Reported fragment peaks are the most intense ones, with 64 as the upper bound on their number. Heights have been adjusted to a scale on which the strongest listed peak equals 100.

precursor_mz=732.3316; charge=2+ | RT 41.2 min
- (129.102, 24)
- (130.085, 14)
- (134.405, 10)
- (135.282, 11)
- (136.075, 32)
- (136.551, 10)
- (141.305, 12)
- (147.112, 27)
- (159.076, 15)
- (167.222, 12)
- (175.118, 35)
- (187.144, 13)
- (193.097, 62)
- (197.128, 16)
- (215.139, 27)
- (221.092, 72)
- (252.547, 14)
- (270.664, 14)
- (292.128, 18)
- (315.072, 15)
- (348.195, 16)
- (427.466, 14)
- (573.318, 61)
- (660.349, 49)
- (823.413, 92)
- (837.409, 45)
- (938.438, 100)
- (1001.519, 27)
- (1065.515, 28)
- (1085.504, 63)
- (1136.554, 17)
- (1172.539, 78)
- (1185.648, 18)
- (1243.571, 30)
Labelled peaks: 175.12 y1; 573.32 y5; 660.35 y6; 823.41 y7; 938.44 y8; 1085.50 y9; 1172.54 y10; 1243.57 y11; 221.09 b2; 292.13 b3; 193.10 a2; 159.08 internal AS; 136.08 Imm-Y
Rank 1: GYASFDYSPIGMR (prob. 0.99)
Error: -4.4 ppm | Intensity explained: 65% | Backbone bonds with an ion: 8 of 12 | From protein: Elongation factor 4 (lepA, A5FLU8) | Residues: 466-478 | Organism: Flavobacterium johnsoniae

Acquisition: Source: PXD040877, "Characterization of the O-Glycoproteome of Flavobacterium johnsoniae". This one is from Flavobacterium johnsoniae UW101. Sample conditions: strain: UW101; extract: SDS-PAGE gel bands, trypsin digest. Enzyme: trypsin. Acquisition instrument: Orbitrap Fusion Lumos.